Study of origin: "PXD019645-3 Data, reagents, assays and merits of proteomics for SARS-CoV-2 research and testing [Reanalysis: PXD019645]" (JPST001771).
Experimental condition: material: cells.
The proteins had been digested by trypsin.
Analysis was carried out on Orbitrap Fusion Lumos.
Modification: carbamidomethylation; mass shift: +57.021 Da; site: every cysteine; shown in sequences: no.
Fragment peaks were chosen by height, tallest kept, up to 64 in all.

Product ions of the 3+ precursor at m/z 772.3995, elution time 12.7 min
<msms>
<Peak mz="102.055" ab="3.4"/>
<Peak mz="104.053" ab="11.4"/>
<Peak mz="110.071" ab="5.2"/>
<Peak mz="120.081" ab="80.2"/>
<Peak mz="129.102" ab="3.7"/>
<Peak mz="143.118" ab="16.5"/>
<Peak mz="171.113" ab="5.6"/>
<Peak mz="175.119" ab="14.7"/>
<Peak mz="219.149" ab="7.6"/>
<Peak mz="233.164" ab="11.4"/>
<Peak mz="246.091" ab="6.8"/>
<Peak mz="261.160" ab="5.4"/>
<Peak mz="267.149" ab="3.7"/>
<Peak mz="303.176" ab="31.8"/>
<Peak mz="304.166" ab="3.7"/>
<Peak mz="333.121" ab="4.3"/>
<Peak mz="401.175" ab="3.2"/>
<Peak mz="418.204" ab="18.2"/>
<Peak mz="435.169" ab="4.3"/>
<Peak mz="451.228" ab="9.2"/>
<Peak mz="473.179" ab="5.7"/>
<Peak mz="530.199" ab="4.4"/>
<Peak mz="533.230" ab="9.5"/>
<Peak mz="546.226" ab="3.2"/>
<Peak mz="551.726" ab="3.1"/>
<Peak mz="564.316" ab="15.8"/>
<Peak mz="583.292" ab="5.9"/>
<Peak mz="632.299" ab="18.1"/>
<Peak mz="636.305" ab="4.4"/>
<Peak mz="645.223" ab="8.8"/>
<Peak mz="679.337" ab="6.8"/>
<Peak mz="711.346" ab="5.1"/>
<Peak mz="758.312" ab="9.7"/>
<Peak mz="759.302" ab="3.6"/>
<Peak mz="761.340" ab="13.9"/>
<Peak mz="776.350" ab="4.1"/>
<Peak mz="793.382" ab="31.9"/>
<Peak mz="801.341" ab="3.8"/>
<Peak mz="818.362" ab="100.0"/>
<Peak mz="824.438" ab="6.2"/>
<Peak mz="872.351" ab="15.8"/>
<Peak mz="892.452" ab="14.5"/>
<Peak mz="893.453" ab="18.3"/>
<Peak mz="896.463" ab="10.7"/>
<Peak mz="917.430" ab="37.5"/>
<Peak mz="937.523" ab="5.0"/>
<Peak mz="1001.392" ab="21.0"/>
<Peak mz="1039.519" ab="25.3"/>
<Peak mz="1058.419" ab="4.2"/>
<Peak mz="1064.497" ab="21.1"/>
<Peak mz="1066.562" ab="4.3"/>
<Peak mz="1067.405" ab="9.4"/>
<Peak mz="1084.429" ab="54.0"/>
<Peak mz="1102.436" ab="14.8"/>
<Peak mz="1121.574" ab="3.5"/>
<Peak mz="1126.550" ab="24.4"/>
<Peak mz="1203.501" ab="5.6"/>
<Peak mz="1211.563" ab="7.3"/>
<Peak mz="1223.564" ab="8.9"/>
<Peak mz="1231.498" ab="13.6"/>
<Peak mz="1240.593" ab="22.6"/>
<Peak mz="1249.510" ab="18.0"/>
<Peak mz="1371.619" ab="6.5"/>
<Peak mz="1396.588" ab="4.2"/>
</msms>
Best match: FLAQLHGEPQQELLQCYLK - 0.90
Elemental formula: C105H163N27O30S | Monoisotopic mass: 2314.1780 Da | Error: -0.6 ppm | Bonds covered: 8 of 18 | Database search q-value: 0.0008
Peak identities:
E immonium	102.06
H immonium	110.07
F immonium	120.08
y1-H2O	129.10
a2	233.16
b2	261.16
y4	583.29
y5	711.35
y6	824.44
b8	896.46
y7	937.52
y8	1066.56
b10	1121.57